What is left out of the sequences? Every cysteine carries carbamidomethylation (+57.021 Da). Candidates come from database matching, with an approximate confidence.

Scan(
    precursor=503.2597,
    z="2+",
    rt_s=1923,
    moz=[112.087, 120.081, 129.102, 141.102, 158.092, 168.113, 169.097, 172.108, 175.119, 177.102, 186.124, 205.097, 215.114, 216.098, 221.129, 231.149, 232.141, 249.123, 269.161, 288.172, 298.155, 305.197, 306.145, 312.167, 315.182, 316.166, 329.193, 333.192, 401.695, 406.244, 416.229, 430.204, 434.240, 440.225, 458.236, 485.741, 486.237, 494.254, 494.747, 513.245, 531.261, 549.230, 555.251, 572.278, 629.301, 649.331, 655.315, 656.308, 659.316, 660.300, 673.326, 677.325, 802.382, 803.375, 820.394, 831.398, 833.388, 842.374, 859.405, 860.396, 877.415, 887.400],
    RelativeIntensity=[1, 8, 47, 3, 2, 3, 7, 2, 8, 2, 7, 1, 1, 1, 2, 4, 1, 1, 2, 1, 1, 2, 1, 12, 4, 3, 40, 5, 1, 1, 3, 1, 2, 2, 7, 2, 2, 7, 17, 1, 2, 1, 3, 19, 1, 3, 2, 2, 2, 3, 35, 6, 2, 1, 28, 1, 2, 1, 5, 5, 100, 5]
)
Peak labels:
- immonium R-NH3, 112.087
- immonium F, 120.081
- y1-NH3, 158.092
- b2-H2O, 168.113
- b2-NH3, 169.097
- y1, 175.119
- internal GF-CO, 177.102
- b2, 186.124
- internal GF, 205.097
- y2-NH3, 215.114
- internal TN, 216.098
- internal FT-CO, 221.129
- y2, 232.141
- internal FT, 249.123
- a3, 305.197
- internal GFT, 306.145
- y3-NH3, 312.167
- b3-H2O, 315.182
- b3-NH3, 316.166
- y3, 329.193
- b3, 333.192
- y7-H2O++, 401.695
- a4, 406.244
- b4-H2O, 416.229
- y8-H2O++, 430.204
- b4, 434.240
- y4-H2O, 440.225
- y4, 458.236
- precursor-H2O++, 494.254
- precursor-NH3++, 494.747
- b5-NH3, 531.261
- y5-NH3, 555.251
- y5, 572.278
- a6, 649.331
- y6-H2O, 655.315
- b6-H2O, 659.316
- b6-NH3, 660.300
- y6, 673.326
- b6, 677.325
- y7-H2O, 802.382
- y7-NH3, 803.375
- y7, 820.394
- b8, 831.398
- y8-H2O, 859.405
- y8-NH3, 860.396
- y8, 877.415
Best candidate: KGFTNEPGR, 99%
Mass error: +0.9 ppm
Peptide ends: one end was not made by the enzyme
Residues whose order the peaks leave open: none

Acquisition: Digestion: trypsin. The instrument was Orbitrap Exploris 480, and the fragmentation method was HCD.